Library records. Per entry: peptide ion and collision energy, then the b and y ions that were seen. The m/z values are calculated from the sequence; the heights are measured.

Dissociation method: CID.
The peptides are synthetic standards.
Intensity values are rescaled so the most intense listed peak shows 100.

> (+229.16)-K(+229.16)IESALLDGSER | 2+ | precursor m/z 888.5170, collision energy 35
430.7273 [3.0%] = y8²⁺
448.2150 [68.0%] = y4
550.8576 [5.0%] = b6²⁺
563.2420 [4.0%] = y5
587.4281 [17.0%] = b1
607.3997 [4.0%] = b7²⁺
664.9131 [23.0%] = b8²⁺
676.3260 [3.0%] = y6
693.4238 [4.0%] = b9²⁺
700.5121 [7.0%] = b2
736.9399 [3.0%] = b10²⁺
789.4101 [3.0%] = y7
801.4612 [11.0%] = b11²⁺
829.5547 [18.0%] = b3
860.4472 [4.0%] = y8
916.5868 [4.0%] = b4
947.4792 [17.0%] = y9
987.6239 [10.0%] = b5
1076.5219 [7.0%] = y10
1100.7080 [11.0%] = b6
1189.6060 [14.0%] = y11
1213.7920 [8.0%] = b7
1328.8190 [100.0%] = b8
1385.8405 [1.0%] = b9
1601.9150 [9.0%] = b11

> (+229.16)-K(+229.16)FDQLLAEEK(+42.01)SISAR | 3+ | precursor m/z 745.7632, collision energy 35
294.2177 [1.0%] = b1²⁺
333.1881 [3.0%] = y3
367.7519 [2.0%] = b2²⁺
425.2654 [100.0%] = b3²⁺
446.2722 [3.0%] = y4
489.2946 [29.0%] = b4²⁺
533.3042 [13.0%] = y5
545.8367 [49.0%] = b5²⁺
573.3117 [1.0%] = y10²⁺
587.4281 [3.0%] = b1
602.3787 [49.0%] = b6²⁺
637.8973 [32.0%] = b7²⁺
693.8830 [5.0%] = y12²⁺
702.4186 [26.0%] = b8²⁺
703.4097 [22.0%] = y6
734.4965 [2.0%] = b2
766.9399 [16.0%] = b9²⁺
832.4523 [15.0%] = y7
849.5234 [5.0%] = b3
851.9926 [16.0%] = b10²⁺
895.5087 [11.0%] = b11²⁺
952.0507 [2.0%] = b12²⁺
961.4949 [17.0%] = y8
977.5820 [4.0%] = b4
995.5667 [4.0%] = b13²⁺
1031.0852 [6.0%] = b14²⁺
1032.5320 [33.0%] = y9
1090.6661 [4.0%] = b5
1145.6161 [12.0%] = y10
1203.7501 [2.0%] = b6
1258.7002 [3.0%] = y11
1274.7872 [2.0%] = b7
1386.7587 [15.0%] = y12

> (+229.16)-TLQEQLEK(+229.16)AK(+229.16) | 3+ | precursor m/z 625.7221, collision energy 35
331.2179 [10.0%] = b1
376.2757 [25.0%] = y1
402.7890 [38.0%] = y3²⁺
444.3019 [9.0%] = b2
447.3128 [24.0%] = y2
467.3103 [8.0%] = y4²⁺
523.8524 [19.0%] = y5²⁺
572.3605 [22.0%] = b3
587.8817 [34.0%] = y6²⁺
652.4030 [11.0%] = y7²⁺
701.4031 [100.0%] = b4
714.9268 [40.0%] = b8²⁺
716.4322 [26.0%] = y8²⁺
750.4453 [33.0%] = b9²⁺
772.9742 [52.0%] = y9²⁺
804.5707 [10.0%] = y3
829.4617 [17.0%] = b5
933.6133 [11.0%] = y4
942.5458 [7.0%] = b6
1046.6974 [3.0%] = y5
1071.5884 [14.0%] = b7
1174.7560 [2.0%] = y6
1303.7986 [1.0%] = y7

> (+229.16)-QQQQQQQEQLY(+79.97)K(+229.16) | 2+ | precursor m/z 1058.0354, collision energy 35
358.2288 [26.0%] = b1
376.2757 [40.0%] = y1
486.2874 [31.0%] = b2
614.3459 [50.0%] = b3
619.3054 [67.0%] = y2
623.3076 [1.0%] = y7²⁺
687.3368 [2.0%] = y8²⁺
732.3895 [47.0%] = y3
742.4045 [65.0%] = b4
751.3661 [2.0%] = y9²⁺
815.3954 [4.0%] = y10²⁺
860.4481 [3.0%] = y4
870.4631 [84.0%] = b5
879.4247 [3.0%] = y11²⁺
989.4906 [15.0%] = y5
998.5217 [80.0%] = b6
1117.5492 [2.0%] = y6
1126.5802 [63.0%] = b7
1255.6228 [100.0%] = b8
1373.6664 [1.0%] = y8
1383.6814 [56.0%] = b9
1496.7655 [58.0%] = b10
1739.7952 [35.0%] = b11
1757.8420 [7.0%] = y11

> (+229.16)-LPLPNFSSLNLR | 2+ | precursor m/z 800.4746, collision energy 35
343.2543 [40.0%] = b1
345.2007 [8.0%] = y6²⁺
440.3070 [5.0%] = b2
515.3300 [8.0%] = y4
524.2827 [11.0%] = y9²⁺
553.3911 [17.0%] = b3
602.3621 [9.0%] = y5
629.3511 [4.0%] = y11²⁺
650.4438 [25.0%] = b4
689.3940 [4.0%] = y6
764.4868 [6.0%] = b5
836.4625 [4.0%] = y7
911.5552 [2.0%] = b6
950.5054 [2.0%] = y8
998.5872 [10.0%] = b7
1047.5582 [29.0%] = y9
1085.6193 [7.0%] = b8
1160.6422 [2.0%] = y10
1198.7034 [2.0%] = b9
1257.6949 [100.0%] = y11
1312.7462 [2.0%] = b10
1425.8303 [4.0%] = b11

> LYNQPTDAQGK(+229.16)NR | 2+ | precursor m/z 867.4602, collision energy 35
277.1547 [3.0%] = b2
289.1619 [1.0%] = y2
391.1976 [5.0%] = b3
509.2856 [2.0%] = y7²⁺
519.2562 [9.0%] = b4
559.8094 [3.0%] = y8²⁺
608.3358 [45.0%] = y9²⁺
616.3090 [2.0%] = b5
646.4198 [4.0%] = y3
672.3651 [9.0%] = y10²⁺
703.4412 [16.0%] = y4
717.3566 [1.0%] = b6
729.3865 [41.0%] = y11²⁺
780.4044 [2.0%] = b12²⁺
810.9182 [23.0%] = y12²⁺
831.4998 [14.0%] = y5
832.3835 [20.0%] = b7
902.5369 [100.0%] = y6
903.4207 [30.0%] = b8
1017.5638 [9.0%] = y7
1031.4792 [1.0%] = b9
1118.6116 [8.0%] = y8
1215.6643 [78.0%] = y9
1343.7229 [1.0%] = y10
1445.7587 [2.0%] = b11
1457.7659 [3.0%] = y11
1559.8015 [9.0%] = b12

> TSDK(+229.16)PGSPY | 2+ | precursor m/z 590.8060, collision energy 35
279.1339 [78.0%] = y2
304.1139 [2.0%] = b3
366.1660 [10.0%] = y3
439.2527 [12.0%] = y6²⁺
451.7427 [9.0%] = b7²⁺
496.7661 [4.0%] = y7²⁺
500.2691 [9.0%] = b8²⁺
520.2402 [69.0%] = y5
540.2822 [2.0%] = y8²⁺
661.3718 [80.0%] = b4
758.4246 [1.0%] = b5
815.4460 [5.0%] = b6
877.4981 [5.0%] = y6
902.4781 [100.0%] = b7
992.5250 [2.0%] = y7

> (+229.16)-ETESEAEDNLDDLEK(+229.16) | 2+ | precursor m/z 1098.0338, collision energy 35
359.2128 [11.0%] = b1
376.2757 [25.0%] = y1
460.2605 [7.0%] = b2
505.3183 [13.0%] = y2
589.3031 [26.0%] = b3
618.4024 [75.0%] = y3
676.3351 [12.0%] = b4
733.4293 [73.0%] = y4
760.3699 [1.0%] = y11²⁺
805.3777 [40.0%] = b5
848.4563 [22.0%] = y5
876.4148 [23.0%] = b6
961.5403 [13.0%] = y6
1005.4574 [32.0%] = b7
1075.5833 [100.0%] = y7
1120.4844 [94.0%] = b8
1190.6102 [27.0%] = y8
1234.5272 [14.0%] = b9
1319.6528 [18.0%] = y9
1347.6113 [13.0%] = b10
1390.6899 [31.0%] = y10
1462.6383 [55.0%] = b11
1519.7325 [6.0%] = y11
1577.6652 [54.0%] = b12
1606.7645 [18.0%] = y12
1690.7493 [7.0%] = b13
1735.8071 [3.0%] = y13
1819.7919 [17.0%] = b14
1836.8549 [8.0%] = y14

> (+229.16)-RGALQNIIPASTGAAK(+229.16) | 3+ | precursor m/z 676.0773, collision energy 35
376.2757 [8.0%] = y1
435.2614 [17.0%] = b6²⁺
443.2928 [2.0%] = b2
447.3128 [13.0%] = y2
466.2741 [23.0%] = y8²⁺
491.8034 [67.0%] = b7²⁺
514.3299 [4.0%] = b3
518.3500 [10.0%] = y3
522.8162 [4.0%] = y9²⁺
548.3455 [100.0%] = b8²⁺
575.3714 [18.0%] = y4
579.3582 [1.0%] = y10²⁺
596.8718 [8.0%] = b9²⁺
627.4139 [3.0%] = b4
632.3904 [23.0%] = b10²⁺
636.3797 [2.0%] = y11²⁺
700.4089 [1.0%] = y12²⁺
726.4302 [10.0%] = b12²⁺
755.4725 [13.0%] = b5
763.4511 [11.0%] = y6
790.4595 [15.0%] = b14²⁺
792.4695 [2.0%] = y14²⁺
820.9803 [4.0%] = y15²⁺
825.9781 [7.0%] = b15²⁺
834.4882 [7.0%] = y7
869.5154 [3.0%] = b6
931.5410 [57.0%] = y8
982.5995 [5.0%] = b7
1044.6251 [3.0%] = y9
1095.6836 [20.0%] = b8

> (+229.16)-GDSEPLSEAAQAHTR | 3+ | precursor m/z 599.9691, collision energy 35
175.1190 [3.0%] = y1
242.6350 [1.0%] = y4²⁺
276.1666 [11.0%] = y2
306.6642 [2.0%] = y5²⁺
342.1828 [7.0%] = y6²⁺
377.7014 [13.0%] = y7²⁺
402.2186 [6.0%] = b2
413.2256 [22.0%] = y3
442.2227 [4.0%] = y8²⁺
484.2627 [37.0%] = y4
485.7387 [24.0%] = y9²⁺
489.2506 [5.0%] = b3
542.2807 [3.0%] = y10²⁺
612.3212 [36.0%] = y5
618.2932 [100.0%] = b4
683.3583 [51.0%] = y6
698.8444 [4.0%] = y13²⁺
715.3460 [4.0%] = b5
754.3954 [36.0%] = y7
756.3578 [3.0%] = y14²⁺
761.8704 [20.0%] = b13²⁺
812.3942 [15.0%] = b14²⁺
828.4301 [46.0%] = b6
883.4380 [16.0%] = y8
915.4621 [9.0%] = b7
970.4701 [25.0%] = y9
1044.5046 [11.0%] = b8
1083.5542 [3.0%] = y10
1115.5417 [6.0%] = b9
1186.5789 [5.0%] = b10
1314.6375 [1.0%] = b11
1385.6746 [2.0%] = b12

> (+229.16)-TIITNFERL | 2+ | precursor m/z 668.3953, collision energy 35
288.2030 [40.0%] = y2
331.2179 [50.0%] = b1
444.3019 [70.0%] = b2
557.3860 [90.0%] = b3
564.3140 [10.0%] = y4
602.8480 [100.0%] = b8²⁺
658.4337 [20.0%] = b4
678.3569 [20.0%] = y5
772.4766 [80.0%] = b5
779.4046 [70.0%] = y6
892.4887 [100.0%] = y7
919.5450 [50.0%] = b6
1005.5728 [80.0%] = y8
1048.5876 [100.0%] = b7

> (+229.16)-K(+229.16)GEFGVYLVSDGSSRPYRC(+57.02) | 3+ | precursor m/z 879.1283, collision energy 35
294.2177 [2.7%] = b1²⁺
376.1870 [1.4%] = y5²⁺
387.2497 [6.8%] = b3²⁺
419.7031 [1.4%] = y6²⁺
460.7839 [6.8%] = b4²⁺
463.2191 [1.4%] = y7²⁺
489.2946 [14.9%] = b5²⁺
491.7298 [100.0%] = y8²⁺
498.2129 [1.4%] = y3
538.8289 [31.1%] = b6²⁺
549.2433 [4.1%] = y9²⁺
587.4281 [20.3%] = b1
592.7593 [2.7%] = y10²⁺
595.2657 [25.7%] = y4
620.3605 [36.5%] = b7²⁺
642.2935 [5.4%] = y11²⁺
644.4496 [16.2%] = b2
676.9026 [44.6%] = b8²⁺
698.8355 [5.4%] = y12²⁺
726.4368 [17.6%] = b9²⁺
751.3668 [5.4%] = y5
769.9528 [8.1%] = b10²⁺
773.4922 [18.9%] = b3
780.3672 [12.2%] = y13²⁺
827.4662 [28.4%] = b11²⁺
829.9014 [8.1%] = y14²⁺
838.3988 [14.9%] = y6
855.9770 [10.8%] = b12²⁺
858.4121 [48.7%] = y15²⁺
899.4930 [2.7%] = b13²⁺
920.5605 [5.4%] = b4
931.9464 [14.9%] = y16²⁺
943.0090 [6.8%] = b14²⁺
977.5820 [6.8%] = b5
982.4523 [9.5%] = y8
996.4677 [2.7%] = y17²⁺
1021.0596 [20.3%] = b15²⁺
1024.9784 [14.9%] = y18²⁺
1069.5859 [2.7%] = b16²⁺
1076.6505 [8.1%] = b6
1097.4792 [2.7%] = y9
1151.1177 [9.5%] = b17²⁺
1184.5114 [4.1%] = y10
1229.1682 [6.8%] = b18²⁺
1239.7137 [41.9%] = b7
1352.7979 [2.7%] = b8
1451.8662 [4.1%] = b9
1538.8983 [1.4%] = b10
1653.9252 [33.8%] = b11

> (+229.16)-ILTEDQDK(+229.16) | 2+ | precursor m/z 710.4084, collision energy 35
343.2543 [28.0%] = b1
367.6977 [1.0%] = y4²⁺
376.2757 [100.0%] = y1
456.3383 [29.0%] = b2
491.3027 [5.0%] = y2
539.2849 [3.0%] = y7²⁺
557.3860 [13.0%] = b3
619.3613 [78.0%] = y3
686.4286 [21.0%] = b4
734.3882 [20.0%] = y4
801.4556 [94.0%] = b5
863.4308 [15.0%] = y5
929.5141 [8.0%] = b6
964.4785 [35.0%] = y6
1044.5410 [93.0%] = b7
1077.5625 [64.0%] = y7

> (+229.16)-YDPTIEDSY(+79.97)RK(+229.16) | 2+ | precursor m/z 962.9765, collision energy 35
376.2757 [9.0%] = y1
393.2336 [6.0%] = b1
489.2364 [2.0%] = y5²⁺
508.2605 [100.0%] = b2
605.3132 [1.0%] = b3
660.8235 [26.0%] = y8²⁺
706.3609 [3.0%] = b4
709.3499 [21.0%] = y9²⁺
766.8634 [5.0%] = y10²⁺
775.4065 [7.0%] = y3
819.4450 [8.0%] = b5
862.4385 [28.0%] = y4
948.4876 [10.0%] = b6
977.4655 [6.0%] = y5
1063.5145 [34.0%] = b7
1106.5081 [3.0%] = y6
1150.5465 [1.0%] = b8
1219.5922 [2.0%] = y7
1320.6398 [17.0%] = y8
1417.6926 [79.0%] = y9
1532.7195 [4.0%] = y10
1549.6774 [3.0%] = b10